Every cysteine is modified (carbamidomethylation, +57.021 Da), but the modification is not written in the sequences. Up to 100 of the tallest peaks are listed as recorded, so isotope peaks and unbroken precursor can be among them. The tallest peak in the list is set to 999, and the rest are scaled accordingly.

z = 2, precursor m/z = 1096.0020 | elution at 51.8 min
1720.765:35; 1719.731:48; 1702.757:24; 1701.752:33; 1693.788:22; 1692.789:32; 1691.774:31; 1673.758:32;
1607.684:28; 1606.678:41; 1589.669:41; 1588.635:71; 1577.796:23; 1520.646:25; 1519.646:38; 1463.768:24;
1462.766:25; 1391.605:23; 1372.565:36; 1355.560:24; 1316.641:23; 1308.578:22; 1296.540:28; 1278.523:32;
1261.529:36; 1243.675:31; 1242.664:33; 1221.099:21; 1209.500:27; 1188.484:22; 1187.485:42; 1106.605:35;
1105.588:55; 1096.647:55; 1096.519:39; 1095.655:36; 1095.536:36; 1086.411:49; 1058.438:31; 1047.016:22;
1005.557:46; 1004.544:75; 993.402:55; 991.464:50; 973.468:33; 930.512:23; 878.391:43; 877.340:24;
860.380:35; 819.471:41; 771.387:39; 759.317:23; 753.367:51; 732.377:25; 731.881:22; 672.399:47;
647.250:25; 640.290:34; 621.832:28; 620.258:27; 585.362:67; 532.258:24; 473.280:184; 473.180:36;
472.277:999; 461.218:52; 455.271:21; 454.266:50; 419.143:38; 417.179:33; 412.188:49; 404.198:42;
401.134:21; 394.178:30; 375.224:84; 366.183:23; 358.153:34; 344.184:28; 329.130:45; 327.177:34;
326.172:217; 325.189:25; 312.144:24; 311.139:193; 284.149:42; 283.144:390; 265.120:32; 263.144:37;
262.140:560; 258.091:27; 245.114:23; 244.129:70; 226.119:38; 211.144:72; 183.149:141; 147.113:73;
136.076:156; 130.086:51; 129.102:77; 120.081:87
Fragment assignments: y1 = 147.113, y2 = 262.140, y3 = 375.224, y4 = 472.277, y5 = 585.362, y6 = 672.399, y7 = 819.471, y9 = 1004.544, y10 = 1105.588, y11 = 1242.664, y11++ = 621.832, y13 = 1462.766, y13++ = 731.881, b2 = 311.139, b3 = 412.188, b9 = 1086.411, b10 = 1187.485, b12 = 1372.565, b13 = 1519.646, b14 = 1606.678, b15 = 1719.731, b15++ = 860.380, y1-H2O = 129.102, y1-NH3 = 130.086, y2-H2O = 244.129, y2-NH3 = 245.114, y4-H2O = 454.266, y8-NH3 = 930.512, b3-H2O = 394.178, b14-H2O = 1588.635, b15-H2O = 1701.752, a2 = 283.144, internal LP-CO = 183.149, internal LP = 211.144, internal YT = 265.120, internal PID = 326.172, internal GYH = 358.153, internal TSDN[+0.9840] = 419.143, internal N[+0.9840]GYH = 473.180, F immonium = 120.081, Y immonium = 136.076, y2 M+1 = 263.144, a2 M+1 = 284.149, b2 M+1 = 312.144, internal PID M+1 = 327.177, y4-H2O M+1 = 455.271, y4 M+1 = 473.280, y13++ M+1 = 732.377, b10 M+1 = 1188.484, y11 M+1 = 1243.675, y13 M+1 = 1463.768, b13 M+1 = 1520.646, b14 M+1 = 1607.684, b15-H2O M+1 = 1702.757
Match: FYTSDN[+0.9840]GYHTGQFSLPIDK
Posterior probability: 99%
PTMs: deamidation on N6; Formula: C100H139N23O33; Calculated monoisotopic mass: 2189.9906 Da; Precursor mass error: -0.5 ppm; Cleavages seen: 13 of 18; Source protein: N-acetylglucosamine-6-sulfatase (GNS, P15586); Taxon: Homo sapiens; Order not shown by the fragments: F1-Y2, S4-N6, G7-Y8, G11-Q12

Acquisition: Organism: Homo sapiens. Conditions of this sample: clinical group: histologically normal; time: adult; material: monocytes; extract: basic reversed-phase peptide fractionation; method: basic reversed-phase fractionation, LTQ Orbitrap Elite; fraction: 25. Fragmented using HCD.